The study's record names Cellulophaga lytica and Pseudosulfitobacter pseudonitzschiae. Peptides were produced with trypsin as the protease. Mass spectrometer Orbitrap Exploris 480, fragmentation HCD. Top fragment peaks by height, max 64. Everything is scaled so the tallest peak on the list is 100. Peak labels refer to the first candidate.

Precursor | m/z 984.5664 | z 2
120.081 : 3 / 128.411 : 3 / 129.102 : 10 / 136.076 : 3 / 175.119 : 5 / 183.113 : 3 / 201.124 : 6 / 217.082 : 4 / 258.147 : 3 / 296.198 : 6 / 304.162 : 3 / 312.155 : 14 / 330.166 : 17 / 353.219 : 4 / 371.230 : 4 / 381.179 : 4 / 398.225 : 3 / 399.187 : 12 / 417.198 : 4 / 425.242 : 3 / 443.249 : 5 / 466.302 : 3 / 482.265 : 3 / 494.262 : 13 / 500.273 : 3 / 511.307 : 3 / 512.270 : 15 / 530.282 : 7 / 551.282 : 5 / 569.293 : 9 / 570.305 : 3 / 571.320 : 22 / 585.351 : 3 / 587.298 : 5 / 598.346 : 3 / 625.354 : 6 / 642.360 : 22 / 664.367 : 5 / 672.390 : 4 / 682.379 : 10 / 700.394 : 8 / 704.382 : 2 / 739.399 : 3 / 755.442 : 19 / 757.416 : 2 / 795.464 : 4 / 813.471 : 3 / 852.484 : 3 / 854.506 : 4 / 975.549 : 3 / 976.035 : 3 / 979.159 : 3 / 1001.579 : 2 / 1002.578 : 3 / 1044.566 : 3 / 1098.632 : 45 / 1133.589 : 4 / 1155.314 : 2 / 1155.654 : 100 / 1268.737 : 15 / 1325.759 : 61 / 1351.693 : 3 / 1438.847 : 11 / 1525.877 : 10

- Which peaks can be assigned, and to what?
  Imm-F (120.081) | y1 (175.119) | b2-H2O (183.113) | b2 (201.124) | int(SE) (217.082) | int(SIG) (258.147) | y2 (304.162) | b3-H2O (312.155) | b3 (330.166) | int(IAPA) (353.219) | int(LSIG) (371.230) | int(SELS) (417.198) | b4-H2O (425.242) | b4 (443.249) | b5-H2O (512.270) | b5 (530.282) | y5 (571.320) | b6-H2O (625.354) | y6 (642.360) | a7 (672.390) | b7-H2O (682.379) | b7 (700.394) | y7 (755.442) | b8-H2O (795.464) | b8 (813.471) | b9-H2O (852.484) | y8 (854.506) | prec-H2O^2 (975.549) | y9 (1001.579) | y9 M+1 (1002.578) | y10 (1098.632) | y11 (1155.654) | y12 (1268.737) | y13 (1325.759) | y14 (1438.847) | y15 (1525.877)

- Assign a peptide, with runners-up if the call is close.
  LSELSIGIGPFVIAPAVER
Chance of being right: 99%

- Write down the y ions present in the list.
  y1, y2, y5, y6, y7, y8, y9, y10, y11, y12, y13, y14 and y15.

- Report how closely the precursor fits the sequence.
  Against the calculated m/z of 984.5619, the error is +4.6 ppm.

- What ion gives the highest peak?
  For m/z 1155.654, the assignment is y11: the last 11 residues (GPFVIAPAVER), charge 1+.